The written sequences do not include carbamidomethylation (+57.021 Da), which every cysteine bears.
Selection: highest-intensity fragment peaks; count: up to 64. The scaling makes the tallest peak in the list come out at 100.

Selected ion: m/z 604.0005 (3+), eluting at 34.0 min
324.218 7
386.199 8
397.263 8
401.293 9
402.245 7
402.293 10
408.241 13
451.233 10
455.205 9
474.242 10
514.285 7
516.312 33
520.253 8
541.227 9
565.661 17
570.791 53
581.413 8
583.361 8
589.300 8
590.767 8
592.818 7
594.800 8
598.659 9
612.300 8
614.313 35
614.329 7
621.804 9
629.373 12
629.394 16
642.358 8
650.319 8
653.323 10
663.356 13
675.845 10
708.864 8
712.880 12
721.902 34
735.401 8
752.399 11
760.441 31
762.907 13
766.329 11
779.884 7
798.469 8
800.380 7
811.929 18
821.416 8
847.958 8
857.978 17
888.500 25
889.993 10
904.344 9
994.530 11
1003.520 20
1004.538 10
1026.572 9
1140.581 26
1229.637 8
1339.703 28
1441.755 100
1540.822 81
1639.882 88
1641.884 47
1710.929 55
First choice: VAVVTLSHDQMIDLLR - high
Elemental formula: C79H136N22O24S
Theoretical neutral mass: 1808.9819 Da
Matched intensity: 52%
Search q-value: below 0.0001
Source protein: Signal-induced proliferation-associated 1-like protein 3 (Sipa1l3, G3X9J0)
Residues: 1007-1022
Neutral mass: 1808.980 Da
Stretches of unproven order: T5-L6, L14-R16
Peak labels: y3+ (401.29) | y4+ (516.31) | y9++ (570.79) | y10++ (614.31) | y5+ (629.39) | y6+ (760.44) | y14-NH3++ (811.93) | y7+ (888.50) | y8+ (1003.52) | y9+ (1140.58) | y12+ (1441.76) | y13+ (1540.82) | y14+ (1639.88) | y15+ (1710.93)

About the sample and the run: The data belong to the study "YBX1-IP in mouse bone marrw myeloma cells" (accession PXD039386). Material from Mus musculus was analysed. Sample conditions: material: bone marrow myeloma cells; treatment: immunoprecipitation with anti-YBX1 antibody; extract: YBX1 immunoprecipitate, in-gel trypsin digest. Proteolysis was carried out with trypsin. For these measurements the instrument was Q Exactive HF and fragmentation was done by CID.